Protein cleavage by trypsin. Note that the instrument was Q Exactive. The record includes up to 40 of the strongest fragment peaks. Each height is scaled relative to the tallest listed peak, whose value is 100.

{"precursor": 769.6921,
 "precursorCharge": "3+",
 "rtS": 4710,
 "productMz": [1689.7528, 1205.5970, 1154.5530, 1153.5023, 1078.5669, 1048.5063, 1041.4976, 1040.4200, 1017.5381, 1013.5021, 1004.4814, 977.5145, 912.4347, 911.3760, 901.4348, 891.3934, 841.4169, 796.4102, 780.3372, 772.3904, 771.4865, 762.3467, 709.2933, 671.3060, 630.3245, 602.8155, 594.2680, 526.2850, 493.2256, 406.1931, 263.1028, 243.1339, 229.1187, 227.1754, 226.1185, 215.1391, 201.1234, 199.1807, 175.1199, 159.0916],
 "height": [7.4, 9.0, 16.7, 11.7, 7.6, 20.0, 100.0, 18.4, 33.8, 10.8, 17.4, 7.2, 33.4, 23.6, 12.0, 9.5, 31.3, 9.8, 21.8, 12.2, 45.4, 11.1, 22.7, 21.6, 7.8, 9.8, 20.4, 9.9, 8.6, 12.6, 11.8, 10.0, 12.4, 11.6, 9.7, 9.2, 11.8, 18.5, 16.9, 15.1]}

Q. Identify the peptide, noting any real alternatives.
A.
  AREDAQVAAEILEMADTSSGDK - 0.90

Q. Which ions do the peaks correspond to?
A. internal-IL-CO (199.1807); internal-EI-CO (215.1391); internal-IL (227.1754); internal-EI (243.1339); y4 (406.1931); y5 (493.2256); y6 (594.2680); b6 (671.3060); y7 (709.2933); y8 (780.3372); b8 (841.4169); y9 (911.3760); a10 (1013.5021); y10 (1040.4200); b10 (1041.4976); y11 (1153.5023)

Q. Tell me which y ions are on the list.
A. y4, y5, y6, y7, y8, y9, y10 and y11.

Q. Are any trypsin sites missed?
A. The enzyme failed to cut after R2, giving a count of 1.